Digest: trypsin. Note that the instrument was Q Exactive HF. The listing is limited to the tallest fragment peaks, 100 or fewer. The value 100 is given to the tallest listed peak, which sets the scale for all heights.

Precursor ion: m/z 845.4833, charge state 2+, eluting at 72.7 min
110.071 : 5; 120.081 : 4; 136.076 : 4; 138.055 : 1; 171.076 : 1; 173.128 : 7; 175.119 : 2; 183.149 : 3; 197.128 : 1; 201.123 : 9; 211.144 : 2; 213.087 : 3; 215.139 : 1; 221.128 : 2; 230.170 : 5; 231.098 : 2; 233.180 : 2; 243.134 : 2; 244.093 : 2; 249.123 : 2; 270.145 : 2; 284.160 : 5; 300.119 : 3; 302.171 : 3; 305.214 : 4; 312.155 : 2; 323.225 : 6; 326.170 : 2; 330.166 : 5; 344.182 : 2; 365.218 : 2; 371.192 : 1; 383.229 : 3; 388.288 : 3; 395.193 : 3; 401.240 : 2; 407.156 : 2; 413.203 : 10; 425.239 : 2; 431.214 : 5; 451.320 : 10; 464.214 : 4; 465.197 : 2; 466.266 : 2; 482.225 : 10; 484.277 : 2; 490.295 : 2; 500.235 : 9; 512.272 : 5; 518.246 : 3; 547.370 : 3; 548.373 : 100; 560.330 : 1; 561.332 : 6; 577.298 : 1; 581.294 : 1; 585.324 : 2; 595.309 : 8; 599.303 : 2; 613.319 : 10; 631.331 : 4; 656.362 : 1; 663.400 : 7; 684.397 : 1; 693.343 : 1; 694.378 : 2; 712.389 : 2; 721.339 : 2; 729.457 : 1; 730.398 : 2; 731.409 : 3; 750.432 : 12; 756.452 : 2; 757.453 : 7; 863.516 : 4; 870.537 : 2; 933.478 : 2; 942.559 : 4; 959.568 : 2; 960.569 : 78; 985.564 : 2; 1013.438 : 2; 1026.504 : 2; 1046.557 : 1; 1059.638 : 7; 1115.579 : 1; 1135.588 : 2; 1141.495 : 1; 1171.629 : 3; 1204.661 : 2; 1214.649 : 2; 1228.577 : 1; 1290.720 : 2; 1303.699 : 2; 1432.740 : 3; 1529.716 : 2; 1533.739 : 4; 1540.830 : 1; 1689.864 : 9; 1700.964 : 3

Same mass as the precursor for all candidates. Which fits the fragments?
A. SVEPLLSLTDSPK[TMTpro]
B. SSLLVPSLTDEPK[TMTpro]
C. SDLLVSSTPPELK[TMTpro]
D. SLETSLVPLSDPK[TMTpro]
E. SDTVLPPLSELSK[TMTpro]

Choice D, SLETSLVPLSDPK[TMTpro]. The number of matched b and y ions is 4 for A, 4 for B, 1 for C, 13 for D and 2 for E.

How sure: almost certain
Identified fragments:
mz,ion
451.320,y1
548.373,y2
663.400,y3
750.432,y4
863.516,y5
960.569,y6
1059.638,y7
201.123,b2
330.166,b3
431.214,b4
518.246,b5
631.331,b6
730.398,b7
942.559,y6-H2O
312.155,b3-H2O
413.203,b4-H2O
500.235,b5-H2O
613.319,b6-H2O
712.389,b7-H2O
173.128,a2
302.171,a3
183.149,PL-CO internal
197.128,VP internal
211.144,PL internal
213.087,DP internal
215.139,LE-CO internal
231.098,ET internal
243.134,LE internal
300.119,SDP internal
326.170,LET-H2O internal
344.182,LET internal
401.240,TSLV internal
305.214,cleaved tag